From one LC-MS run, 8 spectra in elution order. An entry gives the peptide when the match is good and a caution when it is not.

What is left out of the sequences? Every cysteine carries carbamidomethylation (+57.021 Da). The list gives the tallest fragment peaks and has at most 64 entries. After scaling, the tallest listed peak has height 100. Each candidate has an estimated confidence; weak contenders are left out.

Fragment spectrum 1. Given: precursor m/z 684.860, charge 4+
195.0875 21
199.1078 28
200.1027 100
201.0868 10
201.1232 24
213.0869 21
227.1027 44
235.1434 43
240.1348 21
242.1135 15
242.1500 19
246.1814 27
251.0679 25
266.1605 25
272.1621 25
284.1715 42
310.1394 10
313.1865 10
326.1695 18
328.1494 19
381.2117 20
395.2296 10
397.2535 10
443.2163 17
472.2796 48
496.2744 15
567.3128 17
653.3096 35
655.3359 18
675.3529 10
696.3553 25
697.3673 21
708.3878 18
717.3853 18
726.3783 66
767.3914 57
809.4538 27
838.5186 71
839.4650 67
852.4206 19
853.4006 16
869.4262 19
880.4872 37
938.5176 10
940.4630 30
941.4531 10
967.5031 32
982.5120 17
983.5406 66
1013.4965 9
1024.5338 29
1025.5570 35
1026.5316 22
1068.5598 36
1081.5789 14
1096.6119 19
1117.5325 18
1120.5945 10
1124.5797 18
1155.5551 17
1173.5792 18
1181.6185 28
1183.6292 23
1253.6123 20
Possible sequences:
1. AQIQQFHSQIAAQTSASVLAEELHK selected as M+1 - 0.90
Calculated mass: 2734.4038 Da
Order not fixed by the main ion series: A1-Q2, Q4-S8, Q9-I10, A11-T14, H24-K25
Assigned peaks: 200.1027 b2 | 839.4650 y7 | 726.3783 y6 | 284.1715 y2 | 1025.5570 y9 | 940.4630 b8 | 1181.6185 b10 | 266.1605 y2-18 | 1183.6292 y11 | 1096.6119 y10 | 655.3359 y5 | 443.2163 internal LAEE | 313.1865 b3 | 938.5176 y8 | 397.2535 y3

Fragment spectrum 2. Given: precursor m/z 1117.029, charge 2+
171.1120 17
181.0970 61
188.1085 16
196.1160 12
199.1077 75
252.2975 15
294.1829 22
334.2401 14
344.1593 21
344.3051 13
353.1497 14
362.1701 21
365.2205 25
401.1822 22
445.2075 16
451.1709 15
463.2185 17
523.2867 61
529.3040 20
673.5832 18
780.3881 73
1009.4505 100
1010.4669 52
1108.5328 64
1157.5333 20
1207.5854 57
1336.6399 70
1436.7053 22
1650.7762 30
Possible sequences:
1. GYPTYTNVEVVNDGAESAAFK selected as M+1 - 0.90
Calculated mass: 2231.0382 Da
Order not fixed by the main ion series: G1-Y5, T6-V8, N12-D13, G14-E16, S17-A18, F20-K21
Assigned peaks: 1009.4505 y10 | 199.1077 internal PT | 780.3881 y8 | 1336.6399 y13 | 1108.5328 y11 | 523.2867 y5 | 181.0970 internal PT-18 | 1207.5854 y12 | 1650.7762 y16 | 365.2205 y3 | 294.1829 y2 | 401.1822 b4-18 | 344.1593 internal YPT-18 | 362.1701 internal YPT | 171.1120 internal PT-28 | 463.2185 internal PTYT

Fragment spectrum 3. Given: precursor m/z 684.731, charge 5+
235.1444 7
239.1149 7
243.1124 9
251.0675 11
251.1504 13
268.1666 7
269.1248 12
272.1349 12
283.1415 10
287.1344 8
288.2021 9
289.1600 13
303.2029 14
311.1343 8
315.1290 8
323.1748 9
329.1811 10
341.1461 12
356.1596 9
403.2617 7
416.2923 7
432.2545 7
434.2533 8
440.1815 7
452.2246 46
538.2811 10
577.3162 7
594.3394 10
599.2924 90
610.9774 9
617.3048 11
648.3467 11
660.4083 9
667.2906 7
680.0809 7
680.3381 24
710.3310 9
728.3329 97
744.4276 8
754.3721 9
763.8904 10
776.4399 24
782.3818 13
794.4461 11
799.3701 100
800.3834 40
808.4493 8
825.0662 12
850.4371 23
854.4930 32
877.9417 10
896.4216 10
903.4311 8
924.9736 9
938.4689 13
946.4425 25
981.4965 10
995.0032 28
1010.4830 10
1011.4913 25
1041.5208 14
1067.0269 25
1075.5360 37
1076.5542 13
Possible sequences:
1. DLYDDKDGLRKEELNAISGPNEFAEFYNR selected as M+1 - 0.90
Calculated mass: 3417.6113 Da
Order not fixed by the main ion series: D1-A16, S18-G19, P20-E22, N28-R29
Assigned peaks: 799.3701 y6 | 728.3329 y5 | 599.2924 y4 | 452.2246 y3 | 995.0032 b17^2+ | 946.4425 y7 | 1067.0269 b19^2+ | 938.4689 b16^2+ | 289.1600 y2 | 341.1461 internal PNE | 825.0662 b22^3+ | 272.1349 y2-17 | 269.1248 internal GPN | 329.1811 internal AISG | 710.3310 y5-18 | 356.1596 y5-17^2+ | 440.1815 internal EFY

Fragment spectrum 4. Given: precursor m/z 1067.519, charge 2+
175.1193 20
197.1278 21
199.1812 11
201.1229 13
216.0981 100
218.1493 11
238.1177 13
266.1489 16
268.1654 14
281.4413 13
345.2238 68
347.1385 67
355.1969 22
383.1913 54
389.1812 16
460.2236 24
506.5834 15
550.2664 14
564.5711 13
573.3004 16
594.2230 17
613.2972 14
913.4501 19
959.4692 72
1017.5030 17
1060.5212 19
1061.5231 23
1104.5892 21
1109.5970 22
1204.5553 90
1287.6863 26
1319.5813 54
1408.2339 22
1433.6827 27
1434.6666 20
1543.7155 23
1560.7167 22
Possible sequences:
1. TNMLLQLDGSTPICEDIGR selected as M+1 - 0.90
Calculated mass: 2132.0242 Da
Order not fixed by the main ion series: T1-N2, Q6-L7, G9-S10, P12-D16, I17-G18
Assigned peaks: 216.0981 b2 | 1204.5553 y11 | 959.4692 y8 | 345.2238 y3 | 347.1385 b3 | 1319.5813 y12 | 460.2236 b4 | 1543.7155 y14-17 | 1061.5231 y9 isotope | 1560.7167 y14 | 175.1193 y1 | 1060.5212 y9 | 573.3004 b5

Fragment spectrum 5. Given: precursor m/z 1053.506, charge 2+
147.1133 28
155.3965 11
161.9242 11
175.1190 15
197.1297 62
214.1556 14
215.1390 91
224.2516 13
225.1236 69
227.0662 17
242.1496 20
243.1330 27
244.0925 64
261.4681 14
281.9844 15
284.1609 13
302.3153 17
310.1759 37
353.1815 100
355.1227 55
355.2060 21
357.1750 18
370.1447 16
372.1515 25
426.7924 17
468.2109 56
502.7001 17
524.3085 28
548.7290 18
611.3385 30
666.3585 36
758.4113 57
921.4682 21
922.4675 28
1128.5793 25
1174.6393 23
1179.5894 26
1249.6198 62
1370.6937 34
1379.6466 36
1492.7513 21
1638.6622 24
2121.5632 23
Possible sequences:
1. ELQDQLEAEQYFSTLYK selected as M+1 - 0.80
2. ELQDQ(+0.98)LEAEQYFSTLYK - 0.05
Assigned peaks under the best match: 353.1815 b3-18 | 215.1390 a2 | 225.1236 b2-18 | 244.0925 internal QD | 1249.6198 y10 | 758.4113 y6 | 468.2109 b4-18 | 310.1759 y2 | 611.3385 y5 | 147.1133 y1 | 524.3085 y4 | 922.4675 y7 isotope | 243.1330 b2 | 372.1515 internal QDQ | 921.4682 y7 | 242.1496 internal LQ | 357.1750 internal LQD | 214.1556 internal LQ-28

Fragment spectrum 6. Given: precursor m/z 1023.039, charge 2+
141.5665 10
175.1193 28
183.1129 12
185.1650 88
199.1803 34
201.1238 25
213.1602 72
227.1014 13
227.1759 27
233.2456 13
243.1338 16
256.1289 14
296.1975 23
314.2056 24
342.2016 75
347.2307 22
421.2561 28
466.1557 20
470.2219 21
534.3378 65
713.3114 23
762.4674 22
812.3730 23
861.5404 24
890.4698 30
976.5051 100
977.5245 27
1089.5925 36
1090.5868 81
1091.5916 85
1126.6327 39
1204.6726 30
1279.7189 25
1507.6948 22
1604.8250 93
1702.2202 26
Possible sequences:
1. VIEVGNNDIDDVNIIVFR selected as M+1 - 0.70
2. VIEVGNNDIDDVN(+0.98)IIVFR - 0.10
3. VIEVGNN(+0.98)DIDDVNIIVFR - 0.05
Assigned peaks under the best match: 185.1650 a2 | 1091.5916 y9 isotope | 1090.5868 y9 | 342.2016 b3 | 213.1602 b2 | 534.3378 y4 | 421.2561 y3 | 175.1193 y1 | 314.2056 a3

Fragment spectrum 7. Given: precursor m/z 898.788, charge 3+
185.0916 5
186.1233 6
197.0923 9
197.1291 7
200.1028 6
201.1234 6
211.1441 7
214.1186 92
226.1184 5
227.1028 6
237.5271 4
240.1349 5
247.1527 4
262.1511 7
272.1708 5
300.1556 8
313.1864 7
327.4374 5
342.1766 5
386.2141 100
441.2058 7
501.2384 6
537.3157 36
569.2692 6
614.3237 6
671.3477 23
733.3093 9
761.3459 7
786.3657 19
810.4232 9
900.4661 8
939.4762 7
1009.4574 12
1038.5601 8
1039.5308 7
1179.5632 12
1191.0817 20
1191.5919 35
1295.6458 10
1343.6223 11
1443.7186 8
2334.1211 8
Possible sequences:
1. VNVPGSQAQLKEVWEELDGLDPNR selected as M+1 - 0.75
2. VNVPGSQAQ(+0.98)LKEVWEELDGLDPNR - 0.05
3. VNVPGSQ(+0.98)AQLKEVWEELDGLDPNR - 0.05
Assigned peaks under the best match: 386.2141 y3 | 214.1186 b2 | 1191.5919 y21^2+ isotope | 671.3477 y6 | 1191.0817 y21^2+ | 786.3657 y7 | 1343.6223 y11 | 197.0923 b2-17 | 313.1864 b3 | 441.2058 internal PGSQA | 197.1291 internal VP | 200.1028 internal QA | 501.2384 y4 | 569.2692 internal PGSQAQ | 614.3237 y5 | 186.1233 a2

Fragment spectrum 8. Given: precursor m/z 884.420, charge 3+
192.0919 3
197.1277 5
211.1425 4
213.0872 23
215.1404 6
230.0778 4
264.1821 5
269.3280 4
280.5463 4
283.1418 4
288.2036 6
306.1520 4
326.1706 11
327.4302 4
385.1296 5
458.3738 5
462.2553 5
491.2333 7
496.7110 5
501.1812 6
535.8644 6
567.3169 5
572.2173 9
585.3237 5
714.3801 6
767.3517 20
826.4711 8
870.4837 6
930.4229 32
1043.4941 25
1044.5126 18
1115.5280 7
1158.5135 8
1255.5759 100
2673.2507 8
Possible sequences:
1. ELDKVFNDYTAVPDLYFENAMR selected as M+1 - 0.55
2. ELDKVFN(+0.98)DYTAVPDLYFENAMR - 0.35
The 1 Da shift has two readings: isotope or deamidation.
Assigned peaks under the best match: 1255.5759 y10 | 930.4229 y7 | 1043.4941 y8 | 213.0872 internal PD | 767.3517 y6 | 326.1706 internal PDL | 1158.5135 y9 | 491.2333 y4 | 215.1404 a2 | 714.3801 b6-18 | 197.1277 internal VP | 585.3237 b5 | 567.3169 b5-18 | 230.0778 internal ND

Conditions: Species sampled: Homo sapiens. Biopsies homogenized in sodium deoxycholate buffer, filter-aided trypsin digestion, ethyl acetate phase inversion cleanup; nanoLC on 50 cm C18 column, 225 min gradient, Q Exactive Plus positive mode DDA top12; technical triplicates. Conditions of this sample: material: colon mucosa biopsy; clinical group: rheumatoid arthritis, gastrointestinal healthy; method: label-free LC-MS/MS, Q Exactive Plus, positive DDA. Proteins were subjected to digestion with trypsin. For these spectra the fragmentation method was HCD.